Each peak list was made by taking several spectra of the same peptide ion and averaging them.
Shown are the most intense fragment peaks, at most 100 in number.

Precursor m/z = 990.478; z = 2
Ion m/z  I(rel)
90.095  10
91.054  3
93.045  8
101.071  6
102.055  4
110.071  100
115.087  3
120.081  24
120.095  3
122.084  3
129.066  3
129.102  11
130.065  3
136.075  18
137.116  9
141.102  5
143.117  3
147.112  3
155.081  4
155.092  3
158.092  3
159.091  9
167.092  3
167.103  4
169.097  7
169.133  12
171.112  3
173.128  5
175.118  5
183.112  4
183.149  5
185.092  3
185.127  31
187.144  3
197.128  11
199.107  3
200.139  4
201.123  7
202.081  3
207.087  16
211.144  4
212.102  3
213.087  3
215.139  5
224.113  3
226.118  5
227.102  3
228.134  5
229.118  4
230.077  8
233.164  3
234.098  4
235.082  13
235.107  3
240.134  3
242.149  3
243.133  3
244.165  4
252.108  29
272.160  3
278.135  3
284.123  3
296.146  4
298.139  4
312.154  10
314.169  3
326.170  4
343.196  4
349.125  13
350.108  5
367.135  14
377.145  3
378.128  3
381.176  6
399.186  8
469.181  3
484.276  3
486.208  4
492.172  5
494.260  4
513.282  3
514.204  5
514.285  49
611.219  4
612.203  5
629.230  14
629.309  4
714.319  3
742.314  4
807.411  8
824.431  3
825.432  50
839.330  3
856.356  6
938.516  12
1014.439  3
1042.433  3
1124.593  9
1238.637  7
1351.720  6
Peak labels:
185.127 y1
314.169 y2
514.285 y4
629.309 y5
825.432 y7
938.516 y8
1124.593 y9
1238.637 y10
1351.720 y11
807.411 y13^2+
252.108 b2
367.135 b3
514.204 b4
629.230 b5
742.314 b6
856.356 b7
1042.433 b8
234.098 b2-H2O
235.082 b2-NH3
349.125 b3-H2O
350.108 b3-NH3
611.219 b5-H2O
612.203 b5-NH3
839.330 b7-NH3
224.113 a2
486.208 a4
714.319 a6
1014.439 a8
169.133 int(PV-CO)
173.128 int(SI-CO)
183.112 int(SI-H2O)
183.149 int(IP-CO)
197.128 int(PV)
200.139 int(LN-CO)
201.123 int(SI)
202.081 int(ND-CO)
211.144 int(IP)
215.139 int(IE-CO)
228.134 int(LN)
229.118 int(DL)
230.077 int(ND)
243.133 int(IE)
312.154 int(PVD)
377.145 int(NDF)
378.128 int(DFD)
399.186 int(PVDS)
492.172 int(NDFD)
102.055 imm E
110.071 imm H
120.081 imm F
159.091 imm W
Candidates:
1. HNDFDLNWIPVDSIER(+10)	99%
Molecular formula: C82[13C]6H128N20[15N]4O28
Theoretical neutral mass: 1978.9413 Da
Bond coverage: 12 of 15
Residues whose order the peaks leave open: H1-N2, P10-V11, S13-I14

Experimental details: The origin of the sample is Escherichia coli. Fragmentation was carried out by HCD.